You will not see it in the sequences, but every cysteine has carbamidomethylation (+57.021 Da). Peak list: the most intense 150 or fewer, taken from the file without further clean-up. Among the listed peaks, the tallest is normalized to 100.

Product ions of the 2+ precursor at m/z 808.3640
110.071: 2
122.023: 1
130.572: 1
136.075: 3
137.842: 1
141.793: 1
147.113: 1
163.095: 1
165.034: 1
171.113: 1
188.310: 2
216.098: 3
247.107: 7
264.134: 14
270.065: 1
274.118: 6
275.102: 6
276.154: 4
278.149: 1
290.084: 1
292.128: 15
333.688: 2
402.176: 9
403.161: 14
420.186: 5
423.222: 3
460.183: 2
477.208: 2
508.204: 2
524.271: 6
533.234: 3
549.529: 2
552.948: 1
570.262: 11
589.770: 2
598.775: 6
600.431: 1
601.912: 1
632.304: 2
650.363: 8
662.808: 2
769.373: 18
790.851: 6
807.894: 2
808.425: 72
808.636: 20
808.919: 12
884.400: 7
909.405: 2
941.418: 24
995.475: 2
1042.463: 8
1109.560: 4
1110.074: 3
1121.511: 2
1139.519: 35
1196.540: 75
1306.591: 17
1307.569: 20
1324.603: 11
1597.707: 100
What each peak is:
m/z 147.113: y1
m/z 276.154: y2
m/z 423.222: y3
m/z 524.271: y4
m/z 769.373: y7
m/z 884.400: y8
m/z 941.418: y9
m/z 1042.463: y10
m/z 1139.519: y11
m/z 570.262: y11²⁺
m/z 1196.540: y12
m/z 598.775: y12²⁺
m/z 1324.603: y13
m/z 662.808: y13²⁺
m/z 292.128: b2
m/z 420.186: b3
m/z 477.208: b4
m/z 1121.511: y11-H2O
m/z 589.770: y12-H2O²⁺
m/z 1306.591: y13-H2O
m/z 1307.569: y13-NH3
m/z 274.118: b2-H2O
m/z 275.102: b2-NH3
m/z 402.176: b3-H2O
m/z 403.161: b3-NH3
m/z 460.183: b4-NH3
m/z 264.134: a2
m/z 136.075: Y immonium
Peptide matches:
* QYQGPTGDSSATFEK, secure, 99%
Modified residues: none
Chemical formula: C69H102N18O27
Backbone bonds with an ion: 11 of 14
Protein match: Neutral amino acid transporter B(0) (Slc1a5, P51912)
Position in protein: 535-549
Protein's organism: Mus musculus

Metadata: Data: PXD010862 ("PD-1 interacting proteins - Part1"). Organism of origin: Mus musculus. Short-term expanded CD4+ T cells were lysed in n-dodecyl-β-maltoside buffer. Affinity purification was on Strep-Tactin beads with D-biotin elution, then tryptic digestion. Analysis was on an Orbitrap Fusion Lumos using DDA HCD for the spectral library and SWATH-MS for quantification. The sample: material: CD4+ effector T cells; extract: Strep-Tactin affinity purification of PD-1 complexes. Proteins were digested with trypsin. Run on Orbitrap Fusion Lumos. Charge deconvolution was applied to those fragments whose charge was readable.